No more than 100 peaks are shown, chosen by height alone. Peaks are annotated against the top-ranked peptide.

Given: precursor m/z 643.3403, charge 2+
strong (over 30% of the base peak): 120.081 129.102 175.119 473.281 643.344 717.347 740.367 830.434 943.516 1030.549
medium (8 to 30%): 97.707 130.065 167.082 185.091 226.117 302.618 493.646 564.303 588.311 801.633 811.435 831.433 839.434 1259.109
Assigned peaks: 167.082 int(PS-H2O), 175.119 y1, 185.091 int(PS), 473.281 y4, 564.303 y10++, 588.311 y5, 717.347 y6, 830.434 y7, 831.433 y7 isotope, 943.516 y8, 1030.549 y9
Peptide: TGPSLLEDQVAR
Assignment confidence: 99%
Modified residues: none | Mass error: -1.0 ppm | Intensity explained: 55% | Backbone bonds with an ion: 8 of 11 | Source protein: Catalase (ASPBRDRAFT_130627, A0A1L9UD77) | Protein's organism: Aspergillus brasiliensis

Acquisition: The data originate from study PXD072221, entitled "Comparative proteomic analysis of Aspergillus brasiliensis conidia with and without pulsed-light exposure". The specimen is from Aspergillus brasiliensis CBS 101740. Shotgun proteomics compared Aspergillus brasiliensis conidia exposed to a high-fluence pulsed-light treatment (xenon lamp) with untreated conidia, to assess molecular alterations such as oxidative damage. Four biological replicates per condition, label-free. Experimental condition: strain: CBS 101740; material: conidia; treatment: pulsed light; dose: 1.24 J/cm2. Proteins were subjected to digestion with trypsin. Which instrument? Q Exactive HF.